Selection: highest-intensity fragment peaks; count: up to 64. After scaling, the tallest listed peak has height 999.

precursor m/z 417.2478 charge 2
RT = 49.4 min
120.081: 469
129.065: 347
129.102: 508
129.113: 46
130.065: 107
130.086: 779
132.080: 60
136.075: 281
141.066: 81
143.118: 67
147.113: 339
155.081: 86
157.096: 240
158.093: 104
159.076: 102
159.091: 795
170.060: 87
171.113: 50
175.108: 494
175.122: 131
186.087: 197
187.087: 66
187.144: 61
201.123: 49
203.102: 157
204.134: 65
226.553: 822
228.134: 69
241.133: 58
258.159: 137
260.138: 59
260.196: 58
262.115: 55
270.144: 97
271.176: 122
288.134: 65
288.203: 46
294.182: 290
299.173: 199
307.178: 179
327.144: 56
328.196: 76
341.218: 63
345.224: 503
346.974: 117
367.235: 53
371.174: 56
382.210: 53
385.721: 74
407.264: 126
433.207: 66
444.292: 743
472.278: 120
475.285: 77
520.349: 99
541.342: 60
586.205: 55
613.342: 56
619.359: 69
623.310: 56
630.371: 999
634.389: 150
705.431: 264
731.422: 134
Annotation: y_1 +K at 147.113 | y_2 +F at 294.182 | y_3 +I at 407.264 | y_4 +I at 520.349 | y_5 +N at 634.389 | y_6 +A at 705.431 | b_2 +GA at 129.065 | y_1-H2O at 129.102 | y_1-NH3 at 130.086 | int(ANI) at 299.173 | int(NII) at 341.218 | imm F at 120.081
Top hit: GAANIIFK 99%
Modifications: none; Formula: C39H64N10O10; Calculated mass: 832.4807 Da; Mass error: +0.4 ppm; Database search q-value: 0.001; From protein: Methylmalonyl-CoA carboxyltransferase (CBS1_05640, A0AAE5XBQ1); Protein positions: 434-441; Species: Fervidobacterium changbaicum; Neutral mass: 832.481 Da; Order not shown by the fragments: G1-A2

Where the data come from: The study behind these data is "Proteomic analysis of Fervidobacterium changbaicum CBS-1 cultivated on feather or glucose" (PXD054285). Origin (species): Fervidobacterium changbaicum. The sample: strain: CBS-1; genome: CP026721. enzyme=trypsin. Source instrument: Orbitrap Exploris 480.